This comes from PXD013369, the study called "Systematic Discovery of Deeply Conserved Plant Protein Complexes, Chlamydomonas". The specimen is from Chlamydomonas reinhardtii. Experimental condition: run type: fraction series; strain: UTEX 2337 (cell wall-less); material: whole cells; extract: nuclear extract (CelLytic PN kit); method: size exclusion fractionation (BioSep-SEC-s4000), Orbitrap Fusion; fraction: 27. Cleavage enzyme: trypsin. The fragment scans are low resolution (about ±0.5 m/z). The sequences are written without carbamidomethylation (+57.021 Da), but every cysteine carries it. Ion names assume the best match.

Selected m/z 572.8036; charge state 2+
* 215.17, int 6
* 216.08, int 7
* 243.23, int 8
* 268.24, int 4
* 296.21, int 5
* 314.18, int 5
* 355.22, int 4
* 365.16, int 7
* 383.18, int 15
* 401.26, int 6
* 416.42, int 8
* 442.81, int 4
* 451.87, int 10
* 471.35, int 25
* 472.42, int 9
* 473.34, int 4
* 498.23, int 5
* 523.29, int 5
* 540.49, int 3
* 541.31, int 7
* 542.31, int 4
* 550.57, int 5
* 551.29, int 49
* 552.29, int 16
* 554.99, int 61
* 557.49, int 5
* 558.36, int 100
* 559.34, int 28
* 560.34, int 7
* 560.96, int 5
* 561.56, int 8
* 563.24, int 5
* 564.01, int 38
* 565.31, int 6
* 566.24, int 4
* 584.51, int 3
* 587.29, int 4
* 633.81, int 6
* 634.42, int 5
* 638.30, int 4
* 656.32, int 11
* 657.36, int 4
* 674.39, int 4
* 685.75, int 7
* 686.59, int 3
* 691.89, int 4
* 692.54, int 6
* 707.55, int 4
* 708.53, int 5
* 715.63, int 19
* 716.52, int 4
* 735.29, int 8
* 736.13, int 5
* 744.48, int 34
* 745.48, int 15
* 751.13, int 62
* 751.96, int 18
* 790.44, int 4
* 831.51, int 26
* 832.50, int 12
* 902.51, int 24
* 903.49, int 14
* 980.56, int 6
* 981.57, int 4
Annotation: a2 = 215.17; b3-H2O = 296.21; b3 = 314.18; b4-H2O = 383.18; b4 = 401.26; y8²⁺ = 451.87; y4 = 471.35; y4 13C = 472.42; y5-NH3 = 541.31; y5 = 558.36; y5 13C = 559.34; prec-H2O²⁺ = 564.01; b5 = 587.29; b6-H2O = 656.32; b6-H2O 13C = 657.36; b6 = 674.39; y6 = 744.48; y6 13C = 745.48; y7 = 831.51; y7 13C = 832.50; y8 = 902.51; y8 13C = 903.49; b9-H2O = 980.56
Candidate: ELASWSPNLK
Chance of being right: 99%
Mods: none | Calculated monoisotopic mass: 1143.5924 Da | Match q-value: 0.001 | Organism: Chlamydomonas reinhardtii | Residues whose order the peaks leave open: E1-L2, P7-K10